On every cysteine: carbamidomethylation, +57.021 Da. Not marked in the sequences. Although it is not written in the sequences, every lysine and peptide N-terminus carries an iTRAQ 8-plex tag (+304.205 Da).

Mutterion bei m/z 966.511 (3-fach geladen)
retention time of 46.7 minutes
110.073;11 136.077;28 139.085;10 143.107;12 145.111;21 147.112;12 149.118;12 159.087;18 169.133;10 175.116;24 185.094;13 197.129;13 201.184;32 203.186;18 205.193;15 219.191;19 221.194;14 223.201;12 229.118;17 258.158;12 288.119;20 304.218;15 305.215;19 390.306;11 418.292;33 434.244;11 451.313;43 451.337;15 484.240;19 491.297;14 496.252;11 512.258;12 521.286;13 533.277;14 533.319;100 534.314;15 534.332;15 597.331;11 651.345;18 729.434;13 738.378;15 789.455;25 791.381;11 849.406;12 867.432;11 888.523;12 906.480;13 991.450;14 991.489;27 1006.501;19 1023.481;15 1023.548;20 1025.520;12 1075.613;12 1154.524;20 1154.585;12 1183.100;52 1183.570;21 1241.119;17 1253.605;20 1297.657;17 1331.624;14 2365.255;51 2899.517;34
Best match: IDPVTGEIFTTAPLDREAESLYR (0.90)
Modifications: only the fixed ones
Calculated monoisotopic mass: 2896.5125 Da
Share of listed intensity explained: 30%
Bond coverage: 7 of 22
Protein match: Cadherin 17 (CDH17, A0ABI7Z8Y2)
Location: 640-662
Protein's organism: Felis catus
Order not shown by the fragments: P3-V4, T5-D15, A18-Y22
Matched peaks: Y immonium 136.077; y1 175.116; a1 390.306; b1 418.292; y3-NH3 434.244; y8++ 512.258; b2 533.319; b4 729.434; y6 738.378; y7-H2O 849.406; y7 867.432; y8-NH3 1006.501; y18-H2O++ 1025.520; y21++ 1183.100; y11-NH3 1331.624

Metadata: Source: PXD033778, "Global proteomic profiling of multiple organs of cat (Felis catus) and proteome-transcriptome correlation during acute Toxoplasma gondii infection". Sample origin: Felis catus. Sample details: time: 7 days post-infection. Proteins were digested with trypsin. The spectra were recorded on TripleTOF 5600.